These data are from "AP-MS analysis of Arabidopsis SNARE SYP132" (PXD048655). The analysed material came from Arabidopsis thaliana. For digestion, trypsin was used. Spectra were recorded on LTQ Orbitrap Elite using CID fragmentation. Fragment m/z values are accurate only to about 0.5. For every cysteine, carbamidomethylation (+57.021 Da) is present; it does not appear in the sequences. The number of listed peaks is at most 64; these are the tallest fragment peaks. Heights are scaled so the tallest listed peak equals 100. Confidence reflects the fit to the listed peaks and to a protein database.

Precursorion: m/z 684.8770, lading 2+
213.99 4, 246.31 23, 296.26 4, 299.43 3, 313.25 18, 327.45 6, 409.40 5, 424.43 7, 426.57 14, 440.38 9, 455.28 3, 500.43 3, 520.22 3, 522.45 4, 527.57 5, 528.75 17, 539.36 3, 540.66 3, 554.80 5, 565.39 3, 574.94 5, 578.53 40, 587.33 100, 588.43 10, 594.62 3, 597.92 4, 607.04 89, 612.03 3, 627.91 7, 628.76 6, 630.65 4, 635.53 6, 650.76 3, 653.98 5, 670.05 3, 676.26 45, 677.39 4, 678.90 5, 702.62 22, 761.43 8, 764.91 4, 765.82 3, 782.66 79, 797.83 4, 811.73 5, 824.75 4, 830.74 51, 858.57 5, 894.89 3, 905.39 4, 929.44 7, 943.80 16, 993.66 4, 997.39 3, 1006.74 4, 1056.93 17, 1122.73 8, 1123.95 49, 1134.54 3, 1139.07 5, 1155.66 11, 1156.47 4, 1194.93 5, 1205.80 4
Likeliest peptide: NVVLIKDPEDAR
Conf.: 99%
Mods: none
Monoisotopic mass: 1367.7409 Da
Cleavages seen: 8 of 11
Measured neutral mass: 1367.739 Da
Residues whose order the peaks leave open: N1-V2, P8-D10
Annotated peaks: {"y5": 587.33, "b7": 782.66, "y7": 830.74, "b10": 1123.95, "parent-H2O^2": 676.26, "y10^2": 578.53, "y2": 246.31, "y6": 702.62, "b3": 313.25, "y9": 1056.93, "y8": 943.80, "b4": 426.57, "y10": 1155.66, "y5 M+1": 588.43, "b4-NH3": 409.40, "b11": 1194.93, "b5-NH3": 522.45, "y10 M+1": 1156.47, "b6-NH3": 650.76}